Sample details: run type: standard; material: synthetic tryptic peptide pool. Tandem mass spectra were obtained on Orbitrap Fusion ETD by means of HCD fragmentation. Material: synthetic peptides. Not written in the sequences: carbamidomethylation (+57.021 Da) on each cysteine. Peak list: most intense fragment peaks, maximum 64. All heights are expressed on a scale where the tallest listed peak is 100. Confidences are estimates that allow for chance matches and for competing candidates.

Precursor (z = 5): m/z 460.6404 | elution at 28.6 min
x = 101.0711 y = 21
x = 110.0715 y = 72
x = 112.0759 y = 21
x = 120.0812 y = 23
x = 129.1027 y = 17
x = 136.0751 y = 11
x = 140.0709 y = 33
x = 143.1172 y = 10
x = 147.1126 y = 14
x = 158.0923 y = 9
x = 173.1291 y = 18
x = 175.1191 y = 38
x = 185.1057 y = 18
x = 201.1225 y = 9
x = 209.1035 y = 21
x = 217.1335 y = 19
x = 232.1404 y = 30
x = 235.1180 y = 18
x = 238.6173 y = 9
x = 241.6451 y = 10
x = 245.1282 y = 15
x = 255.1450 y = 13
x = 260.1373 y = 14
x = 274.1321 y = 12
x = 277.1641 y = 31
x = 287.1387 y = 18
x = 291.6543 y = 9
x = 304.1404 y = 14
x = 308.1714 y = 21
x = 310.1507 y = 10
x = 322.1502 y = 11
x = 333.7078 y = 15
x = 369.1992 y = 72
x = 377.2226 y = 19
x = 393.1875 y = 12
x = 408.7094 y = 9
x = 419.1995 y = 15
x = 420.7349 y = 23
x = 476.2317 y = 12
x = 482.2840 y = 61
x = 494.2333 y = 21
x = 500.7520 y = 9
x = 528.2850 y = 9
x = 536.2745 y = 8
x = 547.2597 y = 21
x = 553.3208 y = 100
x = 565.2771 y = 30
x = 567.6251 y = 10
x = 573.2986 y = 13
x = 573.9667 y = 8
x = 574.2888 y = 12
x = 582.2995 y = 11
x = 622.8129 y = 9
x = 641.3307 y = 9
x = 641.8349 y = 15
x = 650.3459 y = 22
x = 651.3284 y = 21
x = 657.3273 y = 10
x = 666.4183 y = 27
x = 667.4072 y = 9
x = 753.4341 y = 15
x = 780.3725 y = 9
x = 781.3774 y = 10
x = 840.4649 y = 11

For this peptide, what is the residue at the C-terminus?
R, arginine.

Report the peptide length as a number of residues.
A total of 22 residues.

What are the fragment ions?
553.32 = y5; 110.07 = immonium H; 369.20 = y3; 482.28 = y4; 175.12 = y1; 277.16 = y5^2; 565.28 = b6; 232.14 = y2; 420.73 = y8^2; 120.08 = immonium F; 650.35 = y12^2; 209.10 = internal HA; 101.07 = immonium Q; 494.23 = b5; 308.17 = internal GLH; 547.26 = b6-H2O; 217.13 = internal PF-CO; 377.22 = y7^2; 235.12 = internal PH; 185.11 = y3^2; 173.13 = internal SL-CO; 753.43 = y7; 333.71 = y6^2; 641.83 = y12-NH3^2; 245.13 = internal PF; 304.14 = b3-H2O; 274.13 = b6-H2O^2; 393.19 = b4; 476.23 = b5-H2O; 840.46 = y8; 322.15 = b3; 241.65 = y4^2; 310.15 = internal HAT; 657.33 = b13-H2O^2; 158.09 = y1-NH3; 528.29 = y10^2; 500.75 = b10^2; 201.12 = internal SL; 641.33 = y12-H2O^2; 622.81 = b12^2; 238.62 = b5-H2O^2

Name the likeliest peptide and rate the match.
SPHATAQGLHPFSQSSLALHGR - 99%

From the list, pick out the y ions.
y1, y2, y3, y4, y5, y6, y7, y8, y10 and y12.

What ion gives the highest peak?
The ion y5 gives the peak at m/z 553.3208; it corresponds to the last 5 residues (ALHGR), charge 1+.

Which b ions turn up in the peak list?
b3, b4, b5, b6, b10 and b12.